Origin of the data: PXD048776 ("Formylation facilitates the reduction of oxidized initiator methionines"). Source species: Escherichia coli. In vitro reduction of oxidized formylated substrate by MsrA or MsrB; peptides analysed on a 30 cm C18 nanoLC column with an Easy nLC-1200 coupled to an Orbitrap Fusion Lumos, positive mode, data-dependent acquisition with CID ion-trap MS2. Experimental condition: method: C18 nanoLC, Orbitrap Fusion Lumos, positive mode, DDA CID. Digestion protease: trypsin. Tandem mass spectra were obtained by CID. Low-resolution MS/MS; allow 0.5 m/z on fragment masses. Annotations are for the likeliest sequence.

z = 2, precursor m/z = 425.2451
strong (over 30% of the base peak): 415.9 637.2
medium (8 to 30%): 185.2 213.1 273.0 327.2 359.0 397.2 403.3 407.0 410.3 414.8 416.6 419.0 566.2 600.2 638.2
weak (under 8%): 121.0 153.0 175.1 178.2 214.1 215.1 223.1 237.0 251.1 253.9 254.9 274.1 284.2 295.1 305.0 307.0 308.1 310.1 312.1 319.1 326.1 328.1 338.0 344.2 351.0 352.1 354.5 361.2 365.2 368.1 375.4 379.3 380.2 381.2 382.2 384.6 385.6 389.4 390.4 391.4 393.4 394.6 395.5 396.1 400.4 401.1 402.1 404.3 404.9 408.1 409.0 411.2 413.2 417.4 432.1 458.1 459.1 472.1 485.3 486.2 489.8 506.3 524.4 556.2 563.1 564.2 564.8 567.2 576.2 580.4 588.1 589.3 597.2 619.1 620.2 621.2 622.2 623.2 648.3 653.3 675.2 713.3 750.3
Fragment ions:
175.1: y1 +R
403.3: y3 +EV
566.2: y4 +Y
637.2: y5 +A
750.3: y6 +I
213.1: b2 +VI
284.2: b3 +A
576.2: b5 +YE
185.2: a2
415.9: prec-H2O(2+)
567.2: y4+i
638.2: y5+i
Proposed sequence: VIAYEVR (0.80); or VLAYEVR (0.20)
Precursor neutral mass: 848.476 Da